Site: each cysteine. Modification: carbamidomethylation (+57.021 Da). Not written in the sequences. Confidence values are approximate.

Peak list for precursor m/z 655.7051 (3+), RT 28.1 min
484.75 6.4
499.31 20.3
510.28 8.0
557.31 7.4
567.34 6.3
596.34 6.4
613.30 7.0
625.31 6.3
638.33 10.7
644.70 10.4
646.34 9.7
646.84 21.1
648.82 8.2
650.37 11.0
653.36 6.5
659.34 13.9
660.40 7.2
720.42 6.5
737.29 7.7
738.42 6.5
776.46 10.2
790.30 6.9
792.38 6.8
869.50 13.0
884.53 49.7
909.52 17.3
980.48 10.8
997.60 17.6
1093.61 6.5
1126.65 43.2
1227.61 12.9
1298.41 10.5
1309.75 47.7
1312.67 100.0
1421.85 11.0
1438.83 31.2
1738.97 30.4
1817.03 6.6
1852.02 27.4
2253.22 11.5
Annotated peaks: 499.31 -> y(9)^2+; 776.46 -> y(14)^2+; 869.50 -> y(16)^2+; 884.53 -> y(8); 997.60 -> y(9); 1126.65 -> y(10); 1438.83 -> y(13); 1852.02 -> y(17)
Candidate: LNGEIQALELPQKAEALK
P(correct): 0.90
Modified residues: none
Formula: C87H149N23O28
Matched intensity: 32%
Cleavages seen: 7 of 17
Observed mass: 1964.093 Da

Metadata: Taxonomy: Homo sapiens. Enzymatic digestion was performed using trypsin. Measurements were performed with maXis as the instrument.